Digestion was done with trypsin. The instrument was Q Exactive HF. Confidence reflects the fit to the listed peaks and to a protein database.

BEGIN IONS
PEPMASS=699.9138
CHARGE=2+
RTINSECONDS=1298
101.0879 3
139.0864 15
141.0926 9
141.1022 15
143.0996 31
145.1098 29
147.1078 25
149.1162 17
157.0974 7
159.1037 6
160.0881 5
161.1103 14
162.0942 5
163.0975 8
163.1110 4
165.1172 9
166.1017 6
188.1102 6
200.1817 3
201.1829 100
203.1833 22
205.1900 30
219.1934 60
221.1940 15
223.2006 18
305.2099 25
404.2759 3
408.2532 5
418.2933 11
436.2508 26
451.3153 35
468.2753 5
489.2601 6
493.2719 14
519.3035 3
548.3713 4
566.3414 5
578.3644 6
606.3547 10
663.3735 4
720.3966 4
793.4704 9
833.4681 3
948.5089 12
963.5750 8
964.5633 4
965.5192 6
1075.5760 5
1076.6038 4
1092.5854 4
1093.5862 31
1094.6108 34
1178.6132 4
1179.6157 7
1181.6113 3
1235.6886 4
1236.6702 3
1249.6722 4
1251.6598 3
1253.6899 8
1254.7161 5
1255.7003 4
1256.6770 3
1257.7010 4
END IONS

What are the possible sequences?
(itraq8)-MGIGGLDK(itraq8)
Assignment confidence: 99%
Other contenders: none

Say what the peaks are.
y1 451.3153
b1 436.2508
cleaved tag 305.2099
b2 493.2719
b7 948.5089
b3 606.3547
y5 793.4704
y7 963.5750
a3 578.3644
a1 408.2532
y2 566.3414
b5 720.3966
b4 663.3735

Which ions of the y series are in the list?
y1, y2, y5 and y7.

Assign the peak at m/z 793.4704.
m/z 793.4704 is identified as y5, representing the last 5 residues (GGLDK), charge 1+.

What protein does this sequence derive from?
Vesicle-fusing ATPase (A0A3Q1GQH4), residues 224 to 231; it is shared, with other genes numbering 1.